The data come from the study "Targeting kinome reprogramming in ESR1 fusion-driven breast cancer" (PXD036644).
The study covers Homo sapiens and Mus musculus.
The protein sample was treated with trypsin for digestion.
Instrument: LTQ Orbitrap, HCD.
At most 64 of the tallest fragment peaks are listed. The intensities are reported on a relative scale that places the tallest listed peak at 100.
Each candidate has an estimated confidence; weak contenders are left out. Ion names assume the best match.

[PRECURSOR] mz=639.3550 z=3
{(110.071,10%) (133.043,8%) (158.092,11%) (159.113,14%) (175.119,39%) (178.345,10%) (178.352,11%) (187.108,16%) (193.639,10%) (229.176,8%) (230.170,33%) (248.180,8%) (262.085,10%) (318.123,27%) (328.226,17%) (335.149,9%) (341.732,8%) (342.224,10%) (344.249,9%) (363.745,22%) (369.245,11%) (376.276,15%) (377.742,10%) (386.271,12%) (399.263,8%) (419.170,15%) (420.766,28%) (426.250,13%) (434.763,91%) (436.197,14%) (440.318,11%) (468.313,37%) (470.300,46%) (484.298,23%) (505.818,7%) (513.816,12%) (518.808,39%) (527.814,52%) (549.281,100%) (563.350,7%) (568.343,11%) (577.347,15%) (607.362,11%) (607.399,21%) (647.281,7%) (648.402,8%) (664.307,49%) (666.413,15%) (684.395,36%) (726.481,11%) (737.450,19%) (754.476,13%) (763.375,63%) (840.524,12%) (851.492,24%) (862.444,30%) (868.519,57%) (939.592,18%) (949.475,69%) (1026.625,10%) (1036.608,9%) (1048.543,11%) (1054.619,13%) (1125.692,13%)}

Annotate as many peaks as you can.
133.043 → immonium C(cam)
158.092 → y1-17
159.113 → int. VS-28
175.119 → y1
187.108 → int. VS
193.639 → b1^2
230.170 → whole tag
262.085 → int. TC[Carbamidomethyl]
318.123 → y2-17
335.149 → y2
342.224 → b4^2
377.742 → b5^2
386.271 → b1
419.170 → y3-17
426.250 → b6-17^2
434.763 → b6^2
436.197 → y3
468.313 → b2-17
484.298 → b7^2
518.808 → b8-18^2
527.814 → b8^2
549.281 → y4
568.343 → b9-18^2
577.347 → b9^2
647.281 → y5-17
664.307 → y5
666.413 → b4-17
684.395 → b11^2
726.481 → a5
737.450 → b5-17
754.476 → b5
763.375 → y6
840.524 → a6
851.492 → b6-17
862.444 → y7
868.519 → b6
949.475 → y8
1026.625 → a8
1036.608 → b8-18
1048.543 → y9
1054.619 → b8

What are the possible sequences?
[TMT6plex]-RVPTANVSVVDLTC[Carbamidomethyl]R
Posterior probability: 0.99